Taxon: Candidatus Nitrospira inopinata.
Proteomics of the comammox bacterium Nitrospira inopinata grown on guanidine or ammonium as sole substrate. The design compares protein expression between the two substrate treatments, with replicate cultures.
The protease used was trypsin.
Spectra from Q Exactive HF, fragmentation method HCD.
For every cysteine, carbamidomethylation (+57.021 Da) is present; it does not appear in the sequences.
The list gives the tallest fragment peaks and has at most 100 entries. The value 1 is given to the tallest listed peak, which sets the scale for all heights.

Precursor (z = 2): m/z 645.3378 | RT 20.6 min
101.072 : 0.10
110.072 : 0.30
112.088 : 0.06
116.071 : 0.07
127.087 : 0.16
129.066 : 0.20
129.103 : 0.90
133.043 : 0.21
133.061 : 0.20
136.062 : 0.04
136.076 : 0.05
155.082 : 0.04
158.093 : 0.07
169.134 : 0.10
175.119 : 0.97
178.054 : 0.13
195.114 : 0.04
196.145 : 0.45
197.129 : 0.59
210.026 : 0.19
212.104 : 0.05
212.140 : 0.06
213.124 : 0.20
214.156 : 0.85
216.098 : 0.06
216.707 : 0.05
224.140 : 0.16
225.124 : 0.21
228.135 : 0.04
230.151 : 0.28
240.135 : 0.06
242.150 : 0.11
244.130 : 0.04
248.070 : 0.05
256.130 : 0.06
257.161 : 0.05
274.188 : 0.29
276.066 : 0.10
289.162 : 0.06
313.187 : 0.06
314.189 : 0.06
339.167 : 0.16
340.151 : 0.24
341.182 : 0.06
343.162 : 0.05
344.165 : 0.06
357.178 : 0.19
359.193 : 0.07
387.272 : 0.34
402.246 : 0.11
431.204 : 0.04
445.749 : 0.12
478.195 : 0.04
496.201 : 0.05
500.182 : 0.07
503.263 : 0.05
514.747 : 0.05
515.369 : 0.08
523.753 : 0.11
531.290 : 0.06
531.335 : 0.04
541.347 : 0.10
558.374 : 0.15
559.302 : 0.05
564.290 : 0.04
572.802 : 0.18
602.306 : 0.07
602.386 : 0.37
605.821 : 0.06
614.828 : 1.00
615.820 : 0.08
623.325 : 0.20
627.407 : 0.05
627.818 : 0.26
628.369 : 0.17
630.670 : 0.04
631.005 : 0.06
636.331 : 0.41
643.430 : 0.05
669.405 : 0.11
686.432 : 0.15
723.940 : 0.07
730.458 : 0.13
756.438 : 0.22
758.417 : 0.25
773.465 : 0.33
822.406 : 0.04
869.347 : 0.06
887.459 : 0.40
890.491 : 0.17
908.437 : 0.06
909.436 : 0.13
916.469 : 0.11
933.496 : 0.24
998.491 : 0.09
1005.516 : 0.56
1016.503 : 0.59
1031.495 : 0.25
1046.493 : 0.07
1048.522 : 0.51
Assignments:
| m/z | ion |
|---|---|
| 175.119 | y1 +R |
| 274.188 | y2 +V |
| 387.272 | y3 +L |
| 558.374 | y4 +K[Carbamyl] |
| 686.432 | y5 +Q |
| 773.465 | y6 +S |
| 933.496 | y7 +C |
| 1048.522 | y8 +D |
| 242.150 | b2 +QI |
| 357.178 | b3 +D |
| 158.093 | y1-NH3 |
| 257.161 | y2-NH3 |
| 541.347 | y4-NH3 |
| 669.405 | y5-NH3 |
| 756.438 | y6-NH3 |
| 916.469 | y7-NH3 |
| 1031.495 | y8-NH3 |
| 224.140 | b2-H2O |
| 225.124 | b2-NH3 |
| 339.167 | b3-H2O |
| 340.151 | b3-NH3 |
| 500.182 | b4-NH3 |
| 101.072 | a1 |
| 214.156 | a2 |
| 636.331 | precursor-H2O++ |
| 216.098 | internal SQ |
| 248.070 | internal CS |
| 276.066 | internal DC |
| 112.088 | Imm-R-NH3 |
| 133.043 | Imm-C(cam) |
Peptide: QIDCSQK[Carbamyl]LVR
Confidence: probable, 90%
Elemental formula: C52H92N18O18S
Explained intensity: 39%
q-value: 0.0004
Protein: Surface-adhesin protein E-like domain-containing protein (NITINOP_2099, A0A0S4KTG8)
Protein positions: 95-104
Organism: Candidatus Nitrospira